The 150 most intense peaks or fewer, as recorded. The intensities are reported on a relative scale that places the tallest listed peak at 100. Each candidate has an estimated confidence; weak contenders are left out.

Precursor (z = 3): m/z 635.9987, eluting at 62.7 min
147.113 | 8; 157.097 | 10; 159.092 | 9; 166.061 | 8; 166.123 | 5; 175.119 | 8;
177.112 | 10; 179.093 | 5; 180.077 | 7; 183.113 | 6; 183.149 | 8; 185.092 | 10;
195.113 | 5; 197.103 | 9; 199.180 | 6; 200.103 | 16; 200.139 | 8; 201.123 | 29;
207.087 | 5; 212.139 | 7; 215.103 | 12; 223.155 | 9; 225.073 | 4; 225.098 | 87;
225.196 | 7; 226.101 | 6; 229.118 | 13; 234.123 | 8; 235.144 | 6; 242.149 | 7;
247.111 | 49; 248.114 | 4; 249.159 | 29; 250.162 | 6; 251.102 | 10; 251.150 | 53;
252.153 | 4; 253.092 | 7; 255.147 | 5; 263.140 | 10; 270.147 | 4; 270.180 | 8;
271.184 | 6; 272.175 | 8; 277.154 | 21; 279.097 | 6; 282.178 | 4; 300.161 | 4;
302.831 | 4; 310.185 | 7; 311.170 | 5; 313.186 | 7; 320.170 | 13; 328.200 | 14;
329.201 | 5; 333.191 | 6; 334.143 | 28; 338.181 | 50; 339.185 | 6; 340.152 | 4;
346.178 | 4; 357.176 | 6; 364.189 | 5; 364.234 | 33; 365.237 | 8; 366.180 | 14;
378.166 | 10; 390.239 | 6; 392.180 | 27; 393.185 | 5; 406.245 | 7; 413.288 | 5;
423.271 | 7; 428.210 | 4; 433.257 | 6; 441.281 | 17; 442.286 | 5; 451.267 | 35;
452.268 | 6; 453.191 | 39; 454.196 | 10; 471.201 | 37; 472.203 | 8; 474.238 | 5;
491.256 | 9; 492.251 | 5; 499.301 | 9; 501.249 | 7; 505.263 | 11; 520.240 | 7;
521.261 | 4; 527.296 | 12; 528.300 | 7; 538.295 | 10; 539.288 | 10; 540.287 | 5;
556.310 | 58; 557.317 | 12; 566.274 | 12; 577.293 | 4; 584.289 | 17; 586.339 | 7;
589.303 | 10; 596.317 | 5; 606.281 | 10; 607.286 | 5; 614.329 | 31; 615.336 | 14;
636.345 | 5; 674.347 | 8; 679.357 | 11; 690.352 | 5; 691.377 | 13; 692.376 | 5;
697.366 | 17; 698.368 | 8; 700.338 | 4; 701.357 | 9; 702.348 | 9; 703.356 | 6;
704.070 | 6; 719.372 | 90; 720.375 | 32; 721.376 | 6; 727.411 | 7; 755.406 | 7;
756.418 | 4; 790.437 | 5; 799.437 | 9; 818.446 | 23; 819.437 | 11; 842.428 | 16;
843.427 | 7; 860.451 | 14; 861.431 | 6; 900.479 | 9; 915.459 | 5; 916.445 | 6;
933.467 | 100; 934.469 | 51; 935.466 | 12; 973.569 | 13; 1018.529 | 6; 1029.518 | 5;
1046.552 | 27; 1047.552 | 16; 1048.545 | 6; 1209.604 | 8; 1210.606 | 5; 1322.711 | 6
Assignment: KAQLDYVDLYLIHSPM
Reliability: very high, 99%
PTMs: none
Chemical formula: C88H136N20O25S
Monoisotopic mass: 1904.9706 Da
Source protein: Aldo-keto reductase family 1 member C3 (AKR1C3, P42330)
Peptide ends: one end was not made by the enzyme
Explained peaks: b8 at 933.467, b6 at 719.372, internal HS at 225.098, b5 at 556.310, internal IH at 251.150, b8 isotope at 934.469, internal IHS at 338.181, y2 at 247.111, y4-H2O at 453.191, y4 at 471.201, internal LIHS at 451.267, internal LIH at 364.234, b6 isotope at 720.375, internal LY-CO at 249.159, internal LD-CO at 201.123, y3 at 334.143, b9 at 1046.552, internal LDY at 392.180, b7 at 818.446, internal LY at 277.154, b4 at 441.281, y5 at 584.289, y6 at 697.366, b9 isotope at 1047.552, internal AQ at 200.103, y7-H2O at 842.428, b3 at 328.200, internal IHS-H2O at 320.170, a6 at 691.377, internal LD at 229.118, b5 isotope at 557.317, b8 2nd isotope at 935.466, internal YLIH at 527.296, internal VD at 215.103, y5-H2O at 566.274, y6-H2O at 679.357, internal DLYL at 505.263, internal DY-CO at 251.102, b5-H2O at 538.295, internal SP at 185.092, y4-H2O isotope at 454.196, internal SP-CO at 157.097, internal DYV at 378.166, b5-NH3 at 539.288, internal YV at 263.140, b6-NH3 at 702.348, internal HS-CO at 197.103, b6-H2O at 701.357, internal IH-CO at 223.155, b10 at 1209.604, y4 isotope at 472.203, internal LIH isotope at 365.237, y6 isotope at 698.368, b2 at 200.139, y7-H2O isotope at 843.427, b3-H2O at 310.185, internal YLIH isotope at 528.300, internal QLDY at 520.240, internal QL at 242.149, internal AQL at 313.186, b4-H2O^2+ at 212.139, b4-H2O at 423.271, internal QLD at 357.176, internal IHS isotope at 339.185, b6 2nd isotope at 721.376, b6-NH3 isotope at 703.356, internal HS isotope at 226.101, internal LYL at 390.239, b8-NH3 at 916.445, internal LIHS isotope at 452.268, b2-NH3 at 183.113, internal LY-CO isotope at 250.162, internal YV-CO at 235.144, b11 at 1322.711, internal DY at 279.097, internal LDY isotope at 393.185, a4 at 413.288, a6 isotope at 692.376, b5-NH3 isotope at 540.287, b10 isotope at 1210.606, internal HS-H2O at 207.087, b3-NH3 at 311.170, b9-NH3 at 1029.518, b8-H2O at 915.459, b4 isotope at 442.286, b3 isotope at 329.201, internal AQLD at 428.210, internal IH isotope at 252.153, b5-NH3^2+ at 270.147, y2 isotope at 248.114

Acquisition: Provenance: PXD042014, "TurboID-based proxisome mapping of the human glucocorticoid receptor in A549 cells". Origin (species): Homo sapiens. Experimental condition: strain: A549; material: cells; extract: streptavidin pull-down of biotinylated proteins. Peptides were produced with trypsin as the protease. Spectra from Q Exactive HF, fragmentation method HCD.